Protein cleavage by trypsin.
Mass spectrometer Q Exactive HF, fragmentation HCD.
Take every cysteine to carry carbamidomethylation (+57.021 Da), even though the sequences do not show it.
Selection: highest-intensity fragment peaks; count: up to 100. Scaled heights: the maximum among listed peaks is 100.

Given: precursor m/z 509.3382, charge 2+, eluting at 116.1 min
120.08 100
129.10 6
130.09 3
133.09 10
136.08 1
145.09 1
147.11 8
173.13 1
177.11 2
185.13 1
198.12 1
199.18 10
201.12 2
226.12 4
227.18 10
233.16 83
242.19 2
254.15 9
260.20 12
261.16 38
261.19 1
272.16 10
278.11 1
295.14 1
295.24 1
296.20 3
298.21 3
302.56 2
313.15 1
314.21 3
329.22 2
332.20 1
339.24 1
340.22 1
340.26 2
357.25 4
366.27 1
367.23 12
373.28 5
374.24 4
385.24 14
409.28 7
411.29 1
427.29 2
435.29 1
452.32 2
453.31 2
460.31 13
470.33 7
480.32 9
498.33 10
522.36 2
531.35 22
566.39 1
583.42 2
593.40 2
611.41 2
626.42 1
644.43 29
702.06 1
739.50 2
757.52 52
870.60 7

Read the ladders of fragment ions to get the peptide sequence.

The precursor is at m/z 509.3382, its charge is 2+, and its neutral mass is 1016.662 Da.

Take water plus a proton (19.018) as the start and read the y series from the C-terminus:
y1 147.11: +128.09 = K
y2 260.20: +113.09 = L/I
y3 373.28: +113.08 = L/I
y4 460.31: +87.03 = S
y5 531.35: +71.04 = A
y6 644.43: +113.08 = L/I
y7 757.52: +113.09 = L/I
y8 870.60: +113.08 = L/I
Step from the final y ion to the whole peptide (MH+): 147.07 = F

b ladder, read from the N-terminal end, beginning with a proton (1.007):
b2 261.16: +260.15 = a gap that may be F + L/I (this step gives no order)
b3 374.24: +113.08 = L/I

Match = FLLLASLLK, mass (calc.) = 1016.663 Da. The mass differences alone cannot distinguish L from I.

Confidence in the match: 99%
Peak assignments:
ion	m/z
imm(F)	120.08
a(2)	233.16
y(7)	757.52
b(2)	261.16
y(6)	644.43
y(5)	531.35
int(LLAS)	385.24
y(4)	460.31
y(2)	260.20
int(LL-CO)	199.18
int(LL)	227.18
int(LAS)	272.16
int(LAS-H2O)	254.15
y(1)	147.11
y(8)	870.60
y(1)-H2O	129.10
y(3)	373.28
b(3)	374.24
y(1)-NH3	130.09
y(6)-NH3++	314.21
int(LLA)	298.21
int(SL)	201.12
int(LLL)	340.26
y(8)-NH3++	427.29
y(2)-H2O	242.19
y(7)-H2O	739.50
int(LLLA)	411.29
int(SL-CO)	173.13
y(6)-H2O	626.42
int(LA)	185.13